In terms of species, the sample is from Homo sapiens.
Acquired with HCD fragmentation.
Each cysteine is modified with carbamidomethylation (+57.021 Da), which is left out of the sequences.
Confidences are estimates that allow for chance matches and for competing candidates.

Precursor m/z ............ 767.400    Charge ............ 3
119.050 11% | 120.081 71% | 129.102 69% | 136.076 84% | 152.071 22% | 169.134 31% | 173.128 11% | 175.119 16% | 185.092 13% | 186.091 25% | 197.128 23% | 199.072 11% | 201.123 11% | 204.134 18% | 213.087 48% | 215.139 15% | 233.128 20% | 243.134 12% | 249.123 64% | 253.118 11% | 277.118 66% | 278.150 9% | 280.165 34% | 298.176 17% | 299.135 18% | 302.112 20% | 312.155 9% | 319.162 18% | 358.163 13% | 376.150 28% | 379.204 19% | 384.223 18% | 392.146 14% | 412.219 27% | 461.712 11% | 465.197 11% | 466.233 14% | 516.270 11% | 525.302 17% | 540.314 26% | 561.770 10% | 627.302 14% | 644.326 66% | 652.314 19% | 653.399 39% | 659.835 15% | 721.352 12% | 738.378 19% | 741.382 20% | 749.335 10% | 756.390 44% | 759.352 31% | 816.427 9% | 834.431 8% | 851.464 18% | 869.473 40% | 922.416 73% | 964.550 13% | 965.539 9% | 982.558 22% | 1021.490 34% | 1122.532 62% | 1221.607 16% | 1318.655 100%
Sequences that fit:
1) ESIKPSNILPVTVYDQHGFR, 0.90
Elemental formula: C104H162N28O31
Theoretical neutral mass: 2299.1961 Da
Matched intensity: 61%
Bonds covered: 11 of 19
Source protein: ADP-ribosylation factor-binding protein GGA1 (GGA1, Q9UJY5)
Protein positions: 505-524
Protein's organism: Homo sapiens
Order taken from the database: E1-N7, H17-F19
Peak labels: 175.119 y1 | 516.270 y4 | 644.326 y5 | 759.352 y6 | 922.416 y7 | 461.712 y7++ | 1021.490 y8 | 1122.532 y9 | 561.770 y9++ | 1221.607 y10 | 1318.655 y11 | 659.835 y11++ | 756.390 b7 | 869.473 b8 | 982.558 b9 | 540.314 b10++ | 627.302 y5-NH3 | 199.072 b2-H2O | 312.155 b3-H2O | 738.378 b7-H2O | 851.464 b8-H2O | 964.550 b9-H2O | 965.539 b9-NH3 | 169.134 internal PV-CO | 173.128 internal SI-CO | 185.092 internal PS | 197.128 internal PV | 201.123 internal SI | 280.165 internal PVT-H2O | 298.176 internal PVT | 299.135 internal PSN | 412.219 internal PSNI | 525.302 internal PSNIL | 120.081 immonium F | 136.076 immonium Y